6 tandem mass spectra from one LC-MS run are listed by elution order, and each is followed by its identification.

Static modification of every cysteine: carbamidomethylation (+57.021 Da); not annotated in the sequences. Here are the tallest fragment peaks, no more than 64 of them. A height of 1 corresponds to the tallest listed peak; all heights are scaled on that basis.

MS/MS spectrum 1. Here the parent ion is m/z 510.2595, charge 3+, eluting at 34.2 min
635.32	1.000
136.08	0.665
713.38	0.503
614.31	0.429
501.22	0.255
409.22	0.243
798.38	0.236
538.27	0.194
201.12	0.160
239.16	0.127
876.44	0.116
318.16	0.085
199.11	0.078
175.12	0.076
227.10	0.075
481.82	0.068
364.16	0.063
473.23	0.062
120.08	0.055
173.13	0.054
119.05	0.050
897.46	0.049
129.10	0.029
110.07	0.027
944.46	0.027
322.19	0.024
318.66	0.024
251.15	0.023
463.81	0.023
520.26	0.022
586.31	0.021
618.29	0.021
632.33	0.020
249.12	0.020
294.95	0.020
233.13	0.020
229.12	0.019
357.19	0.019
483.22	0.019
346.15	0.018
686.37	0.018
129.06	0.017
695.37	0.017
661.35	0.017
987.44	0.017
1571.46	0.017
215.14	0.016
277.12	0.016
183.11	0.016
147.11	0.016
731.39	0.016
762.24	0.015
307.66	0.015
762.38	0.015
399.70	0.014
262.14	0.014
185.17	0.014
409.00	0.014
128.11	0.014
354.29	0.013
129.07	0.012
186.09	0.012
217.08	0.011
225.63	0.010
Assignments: {"y5": 635.32, "Y immonium": 136.08, "b6-18": 713.38, "b5-18": 614.31, "b4-18": 501.22, "y3": 409.22, "y6": 798.38, "y4": 538.27, "b7-18": 876.44, "y5^2": 318.16, "y1": 175.12, "b2-18": 227.10, "b3-18": 364.16, "F immonium": 120.08, "y7": 897.46, "H immonium": 110.07, "y2": 322.19, "int. HL": 251.15, "y4-18": 520.26, "y5-17": 618.29, "b6-18^2": 357.19, "b6": 731.39, "b5-18^2": 307.66, "y6^2": 399.70, "int. ES": 217.08}
Candidates: {"(+42.01)-TTHHLVYPESFR": "99%"}
Theoretical neutral mass: 1527.7470 Da
Share of listed intensity explained: 79%
Bonds covered: 7 of 11
Source protein: CMP-N-acetylneuraminate-beta-galactosamide-alpha-2,3-sialyltransferase 1 (ST3GAL1, Q11201)
Observed mass: 1527.757 Da
Residues the ladder does not order: T1-L5

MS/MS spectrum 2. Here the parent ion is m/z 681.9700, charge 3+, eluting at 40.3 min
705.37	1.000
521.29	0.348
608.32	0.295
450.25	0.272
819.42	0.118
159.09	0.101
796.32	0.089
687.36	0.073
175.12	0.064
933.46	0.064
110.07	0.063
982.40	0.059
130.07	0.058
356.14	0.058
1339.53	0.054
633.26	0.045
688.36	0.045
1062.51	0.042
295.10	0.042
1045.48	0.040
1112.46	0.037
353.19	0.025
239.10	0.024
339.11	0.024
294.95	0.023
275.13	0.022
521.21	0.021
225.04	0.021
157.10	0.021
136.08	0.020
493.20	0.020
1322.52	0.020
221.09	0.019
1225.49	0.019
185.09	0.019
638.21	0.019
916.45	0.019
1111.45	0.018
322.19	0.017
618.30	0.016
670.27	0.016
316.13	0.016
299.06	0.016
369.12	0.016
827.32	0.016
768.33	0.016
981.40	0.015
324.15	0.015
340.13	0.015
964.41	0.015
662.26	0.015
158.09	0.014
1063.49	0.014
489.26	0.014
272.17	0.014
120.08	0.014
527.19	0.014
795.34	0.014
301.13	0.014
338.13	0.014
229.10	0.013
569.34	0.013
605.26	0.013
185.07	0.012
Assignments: {"y7": 705.37, "y5": 521.29, "y6": 608.32, "y4": 450.25, "y8": 819.42, "W immonium": 159.09, "b6": 796.32, "y7-18": 687.36, "y1": 175.12, "y9": 933.46, "H immonium": 110.07, "b7": 982.40, "b10": 1339.53, "b5": 633.26, "y10": 1062.51, "y10-17": 1045.48, "y7^2": 353.19, "int. HH": 275.13, "int. PS-28": 157.10, "Y immonium": 136.08, "b10-17": 1322.52, "b9": 1225.49, "int. PS": 185.09, "b8": 1111.45, "y2": 322.19, "b10^2": 670.27, "int. WE": 316.13, "a6": 768.33, "int. WH": 324.15, "y1-17": 158.09, "F immonium": 120.08, "int. HY": 301.13, "int. NN": 229.10, "a5": 605.26}
Candidates: {"GN(+0.98)WHHYWENNPSAGAFR": "99%"}
Theoretical neutral mass: 2042.8772 Da
Share of listed intensity explained: 82%
Bonds covered: 11 of 16
Source protein: CMP-N-acetylneuraminate-beta-galactosamide-alpha-2,3-sialyltransferase 1 (ST3GAL1, Q11201)
Observed mass: 2042.888 Da
Residues the ladder does not order: G1-H5, G14-A15

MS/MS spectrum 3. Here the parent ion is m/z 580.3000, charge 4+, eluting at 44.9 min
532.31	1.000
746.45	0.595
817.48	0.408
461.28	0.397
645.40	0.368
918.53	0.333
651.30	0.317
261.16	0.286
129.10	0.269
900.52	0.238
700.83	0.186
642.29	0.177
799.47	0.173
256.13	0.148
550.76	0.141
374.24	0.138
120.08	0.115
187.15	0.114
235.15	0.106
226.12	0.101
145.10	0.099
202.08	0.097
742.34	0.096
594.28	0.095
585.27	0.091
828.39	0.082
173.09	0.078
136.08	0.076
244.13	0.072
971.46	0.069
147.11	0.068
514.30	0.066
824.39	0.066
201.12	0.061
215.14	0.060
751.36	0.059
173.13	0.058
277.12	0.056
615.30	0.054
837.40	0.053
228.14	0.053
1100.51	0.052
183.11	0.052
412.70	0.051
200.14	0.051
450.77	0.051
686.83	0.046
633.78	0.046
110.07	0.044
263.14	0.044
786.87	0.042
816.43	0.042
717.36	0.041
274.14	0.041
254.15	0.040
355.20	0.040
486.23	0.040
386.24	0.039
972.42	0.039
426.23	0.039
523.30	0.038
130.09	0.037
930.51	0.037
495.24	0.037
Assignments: {"y5": 532.31, "y7": 746.45, "y8": 817.48, "y4": 461.28, "y6": 645.40, "y9": 918.53, "b12^2": 651.30, "y2": 261.16, "y1-18": 129.10, "y9-18": 900.52, "b13^2": 700.83, "b12-18^2": 642.29, "y8-18": 799.47, "int. TAT-18": 256.13, "b10^2": 550.76, "y3": 374.24, "F immonium": 120.08, "int. TL-28": 187.15, "int. TA-28": 145.10, "int. SN": 202.08, "b14-18^2": 742.34, "b11^2": 594.28, "b11-18^2": 585.27, "b16-18^2": 828.39, "int. TA": 173.09, "y2-17": 244.13, "b9": 971.46, "y1": 147.11, "y5-18": 514.30, "b8": 824.39, "int. VT": 201.12, "int. TL": 215.14, "b14^2": 751.36, "int. VT-28": 173.13, "int. FE": 277.12, "b16^2": 837.40, "int. IN": 228.14, "b10": 1100.51, "int. VT-18": 183.11, "b8^2": 412.70, "int. IN-28": 200.14, "y9-18^2": 450.77, "H immonium": 110.07, "b15^2": 786.87, "int. TAT": 274.14, "b9^2": 486.23, "b4": 386.24, "b5": 523.30, "y1-17": 130.09}
Candidates: {"KTGVHDADFESNVTATLASINK": "99%"}
Theoretical neutral mass: 2317.1550 Da
Share of listed intensity explained: 90%
Bonds covered: 16 of 21
Source protein: CMP-N-acetylneuraminate-beta-galactosamide-alpha-2,3-sialyltransferase 1 (ST3GAL1, Q11201)
Observed mass: 2317.171 Da
Residues the ladder does not order: K1-V4, D6-D8

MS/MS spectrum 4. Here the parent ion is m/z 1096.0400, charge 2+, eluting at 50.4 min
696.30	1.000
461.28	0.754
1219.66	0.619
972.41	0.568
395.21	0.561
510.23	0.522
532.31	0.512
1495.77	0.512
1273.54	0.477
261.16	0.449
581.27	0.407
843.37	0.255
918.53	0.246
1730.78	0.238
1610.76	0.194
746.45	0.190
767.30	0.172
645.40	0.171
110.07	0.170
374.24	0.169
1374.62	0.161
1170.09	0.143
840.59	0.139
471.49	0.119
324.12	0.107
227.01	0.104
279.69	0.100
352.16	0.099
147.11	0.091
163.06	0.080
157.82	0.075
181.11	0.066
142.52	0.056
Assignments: {"b7": 696.30, "y4": 461.28, "y12": 1219.66, "b9": 972.41, "b4": 395.21, "b5": 510.23, "y5": 532.31, "y14": 1495.77, "b12": 1273.54, "y2": 261.16, "b6": 581.27, "b8": 843.37, "y9": 918.53, "b17": 1730.78, "y7": 746.45, "y6": 645.40, "H immonium": 110.07, "y3": 374.24, "int. VHD": 352.16, "y1": 147.11}
Candidates: {"TGVHDADFESN(+0.98)VTATLASINK": "99%"}
Theoretical neutral mass: 2190.0441 Da
Share of listed intensity explained: 84%
Bonds covered: 14 of 20
Source protein: CMP-N-acetylneuraminate-beta-galactosamide-alpha-2,3-sialyltransferase 1 (ST3GAL1, Q11201)
Observed mass: 2190.065 Da
Residues the ladder does not order: T1-H4, S10-V12, T13-A14

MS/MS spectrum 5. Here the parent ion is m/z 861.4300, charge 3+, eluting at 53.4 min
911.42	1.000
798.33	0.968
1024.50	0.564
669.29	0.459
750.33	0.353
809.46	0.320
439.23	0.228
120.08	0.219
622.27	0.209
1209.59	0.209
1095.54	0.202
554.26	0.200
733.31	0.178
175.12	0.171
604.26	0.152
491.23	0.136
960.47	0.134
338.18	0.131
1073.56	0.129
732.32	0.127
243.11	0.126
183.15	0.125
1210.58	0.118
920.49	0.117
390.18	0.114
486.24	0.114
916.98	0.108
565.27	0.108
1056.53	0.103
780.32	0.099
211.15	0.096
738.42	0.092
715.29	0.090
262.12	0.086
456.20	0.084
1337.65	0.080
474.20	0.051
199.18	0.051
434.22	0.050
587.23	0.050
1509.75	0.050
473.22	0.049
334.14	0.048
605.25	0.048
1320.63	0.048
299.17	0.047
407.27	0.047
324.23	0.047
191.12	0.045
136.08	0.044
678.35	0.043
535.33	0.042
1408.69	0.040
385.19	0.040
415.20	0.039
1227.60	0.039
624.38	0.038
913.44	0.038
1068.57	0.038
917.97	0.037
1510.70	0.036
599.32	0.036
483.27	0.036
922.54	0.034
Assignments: {"y7": 911.42, "y6": 798.33, "y8": 1024.50, "y5": 669.29, "b6": 750.33, "y3": 439.23, "F immonium": 120.08, "b5": 622.27, "y10": 1209.59, "y9": 1095.54, "y4": 554.26, "b6-17": 733.31, "y1": 175.12, "b5-18": 604.26, "b4": 491.23, "b8": 960.47, "y2": 338.18, "b9": 1073.56, "b6-18": 732.32, "int. NQ": 243.11, "int. PL-28": 183.15, "b3": 390.18, "y16^2": 916.98, "b9-17": 1056.53, "y6-18": 780.32, "int. PL": 211.15, "b2": 262.12, "y11": 1337.65, "b4-17": 474.20, "y13": 1509.75, "b4-18": 473.22, "b5-17": 605.25, "y11-17": 1320.63, "int. NAL": 299.17, "int. PLL": 324.23, "Y immonium": 136.08, "y12": 1408.69, "int. AQNA": 385.19, "int. TAQN": 415.20, "int. PLLTAQ": 624.38}
Candidates: {"FNQTMQPLLTAQNALLEDDTYR": "99%"}
Theoretical neutral mass: 2581.2483 Da
Share of listed intensity explained: 81%
Bonds covered: 19 of 21
Source protein: CMP-N-acetylneuraminate-beta-galactosamide-alpha-2,3-sialyltransferase 1 (ST3GAL1, Q11201)
Observed mass: 2581.268 Da
Residues the ladder does not order: F1-N2, P7-L8

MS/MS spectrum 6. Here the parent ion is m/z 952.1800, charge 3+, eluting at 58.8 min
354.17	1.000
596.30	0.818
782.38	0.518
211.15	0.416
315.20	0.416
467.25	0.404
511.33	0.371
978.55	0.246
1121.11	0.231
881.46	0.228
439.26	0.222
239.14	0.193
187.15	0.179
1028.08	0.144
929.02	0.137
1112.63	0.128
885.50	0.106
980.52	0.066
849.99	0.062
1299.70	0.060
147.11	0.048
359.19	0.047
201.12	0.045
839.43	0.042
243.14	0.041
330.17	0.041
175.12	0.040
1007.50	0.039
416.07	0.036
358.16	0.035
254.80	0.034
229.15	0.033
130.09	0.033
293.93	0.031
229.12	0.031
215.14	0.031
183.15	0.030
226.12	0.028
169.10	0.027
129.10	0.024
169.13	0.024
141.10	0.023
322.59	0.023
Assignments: {"b3-18": 354.17, "b5-18": 596.30, "b6-18": 782.38, "int. IP": 211.15, "y3": 315.20, "b4-18": 467.25, "y5": 511.33, "y19^2": 978.55, "y21^2": 1121.11, "b7-18": 881.46, "b2-18": 239.14, "int. IT-28": 187.15, "y20^2": 1028.08, "y18^2": 929.02, "y10": 1112.63, "y17^2": 885.50, "b8-18": 980.52, "y16^2": 849.99, "y24^2": 1299.70, "y1": 147.11, "int. GTIS": 359.19, "y2-17": 201.12, "int. LE": 243.14, "int. DLE": 358.16, "a2": 229.15, "y1-17": 130.09, "int. ID": 229.12, "int. IT": 215.14, "int. IP-28": 183.15, "int. PA": 169.10, "y1-18": 129.10, "int. PA-28": 141.10}
Candidates: {"(+42.01)-TIDLEWVVSAITTGTISHTYIPVPAK": "90%"}
Theoretical neutral mass: 2853.5164 Da
Share of listed intensity explained: 92%
Bonds covered: 11 of 25
Source protein: CMP-N-acetylneuraminate-beta-galactosamide-alpha-2,3-sialyltransferase 1 (ST3GAL1, Q11201)
Observed mass: 2853.518 Da
Residues the ladder does not order: T1-I2, D3-E5, I11-I16, S17-I21, P22-V23, P24-A25

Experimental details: Derived from Homo sapiens. The protein sample was treated with trypsin for digestion. Which fragmentation method? HCD.